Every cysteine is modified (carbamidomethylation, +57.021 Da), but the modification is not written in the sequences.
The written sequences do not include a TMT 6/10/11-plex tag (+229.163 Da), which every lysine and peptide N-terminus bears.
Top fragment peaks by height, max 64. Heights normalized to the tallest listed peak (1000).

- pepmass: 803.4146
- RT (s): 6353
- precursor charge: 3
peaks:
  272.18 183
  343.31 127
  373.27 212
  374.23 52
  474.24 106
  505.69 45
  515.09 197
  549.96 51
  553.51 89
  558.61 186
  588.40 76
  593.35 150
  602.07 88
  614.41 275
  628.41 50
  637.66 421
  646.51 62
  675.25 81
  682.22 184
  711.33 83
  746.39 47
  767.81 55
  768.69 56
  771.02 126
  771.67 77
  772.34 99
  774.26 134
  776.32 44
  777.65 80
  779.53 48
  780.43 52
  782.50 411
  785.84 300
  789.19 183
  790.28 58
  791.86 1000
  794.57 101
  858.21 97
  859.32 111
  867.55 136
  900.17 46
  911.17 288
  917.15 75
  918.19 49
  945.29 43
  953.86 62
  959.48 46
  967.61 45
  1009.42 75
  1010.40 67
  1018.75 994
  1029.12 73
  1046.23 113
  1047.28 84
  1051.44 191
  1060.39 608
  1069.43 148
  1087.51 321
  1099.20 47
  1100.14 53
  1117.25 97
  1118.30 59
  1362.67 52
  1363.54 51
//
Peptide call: IPISAFSTSSAAEQNSNTTPR
Confidence in the match: 0.99
Molecular formula: C99[13C]4H167N28[15N]O37
Calculated monoisotopic mass: 2407.2182 Da
Precursor mass error: +1.6 ppm
Matched intensity: 42%
Backbone bonds with an ion: 11 of 20
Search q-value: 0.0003
Protein match: Activating transcription factor 7-interacting protein 1 (ATF7IP, Q6VMQ6)
Organism: Homo sapiens
Neutral mass: 2407.222 Da
Interpreted peaks: 272.18 -> y_2 | 373.27 -> y_3 | 474.24 -> y_4 | 588.40 -> y_5 | 675.25 -> y_6 | 789.19 -> y_7 | 343.31 -> b_1 | 553.51 -> b_3 | 711.33 -> b_5 | 646.51 -> b_11++ | 746.39 -> b_13++ | 867.55 -> b_15++ | 911.17 -> b_16++ | 1018.75 -> b_18++ | 1069.43 -> b_19++ | 772.34 -> y_7-NH3 | 602.07 -> b_10-H2O++ | 1060.39 -> b_19-H2O++ | 682.22 -> b_12++ or y_13++ | 1117.25 -> y_10 or b_20++ | 374.23 -> y_3 isotope | 790.28 -> y_7 isotope

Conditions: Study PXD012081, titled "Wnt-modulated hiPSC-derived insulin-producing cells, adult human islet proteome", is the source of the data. Sample organism: Homo sapiens. Recorded for this sample: run type: fraction series; material: hiPSC-derived pancreatic endocrine cells and adult pancreatic islets (mixed in TMT pool); extract: basic pH reversed-phase peptide fraction. The proteins were cleaved with trypsin. The peptide ions were fragmented by CID; the mass spectrometer was Orbitrap Fusion. Fragment masses are of low resolution, good to about 0.5 m/z.